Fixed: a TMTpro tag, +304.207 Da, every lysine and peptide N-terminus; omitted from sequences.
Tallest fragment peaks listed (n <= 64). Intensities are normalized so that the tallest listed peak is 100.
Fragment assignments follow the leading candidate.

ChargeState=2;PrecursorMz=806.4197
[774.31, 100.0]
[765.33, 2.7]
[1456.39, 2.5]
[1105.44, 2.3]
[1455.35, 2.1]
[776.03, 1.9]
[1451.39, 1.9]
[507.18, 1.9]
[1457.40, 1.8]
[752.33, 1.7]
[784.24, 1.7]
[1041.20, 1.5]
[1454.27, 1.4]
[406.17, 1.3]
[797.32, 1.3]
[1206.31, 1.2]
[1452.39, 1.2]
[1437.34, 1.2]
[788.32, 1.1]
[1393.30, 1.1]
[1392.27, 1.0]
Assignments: y(10) (1105.44), b(1) (406.17), b(2) (507.18)
Hits:
- TTPM[+15.9949]ANASTIER | fairly confident, 90%

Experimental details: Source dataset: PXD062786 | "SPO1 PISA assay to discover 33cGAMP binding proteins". Source species: Bacillus phage SPO1. Sample details: material: phage-infected cell lysate; extract: soluble protein after heat treatment (PISA); multiplexed conditions: buffer control, 3′3′-cGAMP 200 µM, 3′3′-cGG 200 µM; heat gradient 48–58 °C. The digesting enzyme was trypsin. Mass spectrometer Orbitrap Eclipse, fragmentation CID. Fragments were measured at unit resolution, so match them within 0.5 m/z.